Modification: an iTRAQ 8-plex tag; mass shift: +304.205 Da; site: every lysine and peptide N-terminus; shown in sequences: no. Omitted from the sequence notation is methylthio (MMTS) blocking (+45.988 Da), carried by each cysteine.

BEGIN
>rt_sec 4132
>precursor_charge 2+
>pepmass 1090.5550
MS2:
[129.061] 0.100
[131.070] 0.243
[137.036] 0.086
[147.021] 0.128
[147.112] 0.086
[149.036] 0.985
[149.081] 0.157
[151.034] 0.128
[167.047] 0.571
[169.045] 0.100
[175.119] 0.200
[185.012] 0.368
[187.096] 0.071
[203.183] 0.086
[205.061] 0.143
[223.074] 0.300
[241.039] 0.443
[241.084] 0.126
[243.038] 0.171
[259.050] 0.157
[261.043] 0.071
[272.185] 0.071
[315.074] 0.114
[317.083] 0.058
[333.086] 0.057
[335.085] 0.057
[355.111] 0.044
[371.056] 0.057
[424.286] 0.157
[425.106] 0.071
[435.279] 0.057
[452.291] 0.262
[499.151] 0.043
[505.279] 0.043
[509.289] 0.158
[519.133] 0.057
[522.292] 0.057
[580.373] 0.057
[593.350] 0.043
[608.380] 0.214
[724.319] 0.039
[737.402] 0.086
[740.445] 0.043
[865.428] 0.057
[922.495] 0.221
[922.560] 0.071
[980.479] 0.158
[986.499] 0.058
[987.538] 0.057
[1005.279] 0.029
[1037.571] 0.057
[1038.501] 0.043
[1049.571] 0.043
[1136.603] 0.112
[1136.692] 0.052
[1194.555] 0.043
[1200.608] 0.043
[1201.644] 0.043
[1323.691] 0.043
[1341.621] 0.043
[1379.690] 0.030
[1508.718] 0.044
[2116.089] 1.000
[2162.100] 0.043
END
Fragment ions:
175.119,y1
435.279,y3
593.350,y5
986.499,y8
1200.608,y10
608.380,b3
737.402,b4
1341.621,b9
505.279,y4-NH3
1136.603,y10-CH4SO
1379.690,y12-CH4SO
424.286,a1
580.373,a3
Assignment: FGVEQDVDM[Oxidation]VFASFIR
Chance of being right: 0.90
Modifications: oxidation on M9
Chemical formula: C92[13C]7H150N23[15N]O29S
Theoretical neutral mass: 2179.0926 Da
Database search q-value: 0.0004
Protein: Pyruvate kinase PKM (PKM, P14618)
Position in protein: 231-246

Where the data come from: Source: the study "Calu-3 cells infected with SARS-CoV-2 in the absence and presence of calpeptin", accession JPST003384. Source organism: Homo sapiens. Experimental condition: strain: Calu-3; material: cells. The protein sample was treated with trypsin for digestion. For these measurements the instrument was TripleTOF 5600.